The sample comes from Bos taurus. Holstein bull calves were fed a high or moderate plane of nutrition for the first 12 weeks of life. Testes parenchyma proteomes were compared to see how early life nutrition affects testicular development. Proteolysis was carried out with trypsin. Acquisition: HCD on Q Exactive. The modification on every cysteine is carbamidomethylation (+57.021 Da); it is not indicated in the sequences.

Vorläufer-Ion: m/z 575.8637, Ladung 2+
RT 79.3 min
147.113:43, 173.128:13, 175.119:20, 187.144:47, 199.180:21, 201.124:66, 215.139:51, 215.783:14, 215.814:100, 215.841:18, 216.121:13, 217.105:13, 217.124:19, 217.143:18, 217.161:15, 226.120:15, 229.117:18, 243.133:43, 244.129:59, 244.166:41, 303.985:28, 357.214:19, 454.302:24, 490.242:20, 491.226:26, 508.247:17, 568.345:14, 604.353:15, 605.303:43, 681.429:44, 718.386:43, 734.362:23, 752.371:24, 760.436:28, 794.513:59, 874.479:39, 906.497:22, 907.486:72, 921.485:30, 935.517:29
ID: SGVILLNPIPK
Confidence in the match: confident
PTMs: none; Formula: C54H95N13O14; Calculated mass: 1149.7121 Da; Share of listed intensity explained: 25%; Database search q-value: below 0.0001; Source protein: Tyrosine-protein kinase (FER, E1BNE0); Taxon: Bos taurus; Precursor neutral mass: 1149.713 Da
Annotation: 147.11 y1; 244.17 y2; 454.30 y4; 568.35 y5; 681.43 y6; 794.51 y7; 244.13 b3; 357.21 b4; 226.12 b3-H2O
Apparently also in the isolation window: QHLEPFVGVLSSHFK (3+), giving 605.30 b5; 718.39 y6; 752.37 b6; 874.48 y8